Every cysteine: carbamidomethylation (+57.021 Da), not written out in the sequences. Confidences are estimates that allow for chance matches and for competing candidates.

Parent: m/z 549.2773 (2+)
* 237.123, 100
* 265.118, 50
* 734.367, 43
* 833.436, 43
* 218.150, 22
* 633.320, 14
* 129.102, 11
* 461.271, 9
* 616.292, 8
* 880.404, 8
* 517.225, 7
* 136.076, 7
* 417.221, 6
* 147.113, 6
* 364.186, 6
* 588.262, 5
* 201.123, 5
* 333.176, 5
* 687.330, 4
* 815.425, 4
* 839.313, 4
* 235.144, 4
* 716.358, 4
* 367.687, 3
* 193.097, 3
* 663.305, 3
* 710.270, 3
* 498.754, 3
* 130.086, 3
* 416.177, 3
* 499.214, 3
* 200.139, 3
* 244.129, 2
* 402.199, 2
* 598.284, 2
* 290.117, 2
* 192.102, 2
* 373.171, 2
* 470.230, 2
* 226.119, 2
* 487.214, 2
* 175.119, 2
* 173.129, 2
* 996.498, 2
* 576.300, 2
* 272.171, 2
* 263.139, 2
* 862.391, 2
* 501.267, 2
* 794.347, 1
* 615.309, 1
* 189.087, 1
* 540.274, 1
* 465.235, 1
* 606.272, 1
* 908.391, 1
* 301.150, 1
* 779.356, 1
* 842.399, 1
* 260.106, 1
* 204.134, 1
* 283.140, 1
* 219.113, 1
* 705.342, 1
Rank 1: TYVTGDKDAK [99%]
Mods: none
Molecular formula: C47H76N12O18
Calculated mass: 1096.5401 Da
Precursor error: -0.0 ppm
Cleavages seen: 9 of 9
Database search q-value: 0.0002
Organism: Phaffia rhodozyma
Observed mass: 1096.540 Da
Stretches of unproven order: none
Assigned peaks:
129.102  y(1)-H2O
130.086  y(1)-NH3
136.076  Y immonium
147.113  y(1)
200.139  y(2)-H2O
201.123  y(2)-NH3
218.150  y(2)
235.144  internal YV-CO
237.123  a(2)
244.129  internal DK
263.139  internal YV
265.118  b(2)
301.150  internal GDK
333.176  y(3)
364.186  b(3)
367.687  y(7)^2+
373.171  internal VTGD
402.199  internal TGDK
416.177  internal GDKD
417.221  y(8)^2+
461.271  y(4)
465.235  b(4)
498.754  y(9)^2+
540.274  prec-H2O^2+
576.300  y(5)
615.309  y(6)-H2O
616.292  y(6)-NH3
633.320  y(6)
716.358  y(7)-H2O
734.367  y(7)
815.425  y(8)-H2O
833.436  y(8)
862.391  b(8)-H2O
880.404  b(8)
996.498  y(9)

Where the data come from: The sample derives from Phaffia rhodozyma. Sample details: strain: CBS 6938; genotype: wild type; material: cells; time: 12 h culture; extract: K-ε-GG ubiquitin remnant peptide enrichment. Digestion protease: trypsin. Fragmentation was carried out by HCD, with Q Exactive HF-X as the instrument.